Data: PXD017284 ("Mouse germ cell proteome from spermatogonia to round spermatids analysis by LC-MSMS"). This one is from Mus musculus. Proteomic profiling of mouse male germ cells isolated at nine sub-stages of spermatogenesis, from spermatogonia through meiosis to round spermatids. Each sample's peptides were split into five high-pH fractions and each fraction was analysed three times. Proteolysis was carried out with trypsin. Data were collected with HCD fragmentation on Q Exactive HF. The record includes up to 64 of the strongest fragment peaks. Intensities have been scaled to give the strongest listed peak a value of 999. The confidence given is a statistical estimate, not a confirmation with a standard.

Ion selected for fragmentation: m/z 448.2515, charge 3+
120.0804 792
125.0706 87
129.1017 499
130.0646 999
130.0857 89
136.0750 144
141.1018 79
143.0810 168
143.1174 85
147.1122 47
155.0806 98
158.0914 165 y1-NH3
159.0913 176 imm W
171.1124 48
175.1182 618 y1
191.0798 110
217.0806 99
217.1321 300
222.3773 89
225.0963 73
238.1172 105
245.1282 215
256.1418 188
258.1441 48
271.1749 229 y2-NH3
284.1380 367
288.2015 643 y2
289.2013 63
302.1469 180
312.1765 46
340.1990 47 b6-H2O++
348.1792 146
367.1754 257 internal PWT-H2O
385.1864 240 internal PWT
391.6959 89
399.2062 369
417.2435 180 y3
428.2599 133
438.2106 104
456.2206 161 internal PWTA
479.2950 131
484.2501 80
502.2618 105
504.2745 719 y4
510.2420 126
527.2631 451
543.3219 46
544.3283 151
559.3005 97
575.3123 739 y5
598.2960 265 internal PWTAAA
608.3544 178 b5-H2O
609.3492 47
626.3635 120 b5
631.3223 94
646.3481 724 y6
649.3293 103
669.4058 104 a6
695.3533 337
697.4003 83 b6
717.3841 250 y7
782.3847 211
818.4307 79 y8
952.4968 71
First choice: KIPWTAAASELR
Est. probability: 99%
Chemical formula: C61H99N17O17
Calculated mass: 1341.7405 Da
Mass error: -5.8 ppm
Explained intensity: 43%
From protein: SRA stem-loop-interacting RNA-binding protein, mitochondrial (Slirp, Q9D8T7)
Position in protein: 25-36
Species: Mus musculus
Precursor neutral mass: 1341.733 Da
Residues the ladder does not order: K1-W4
Probable second peptide in the scan: FPFGISPAQSHR/3 at m/z 448.56, with b2 245.1282, y2 312.1765, y3 399.2062, y4 527.2631, b6 649.3293, y6 695.3533, y7 782.3847, y9 952.4968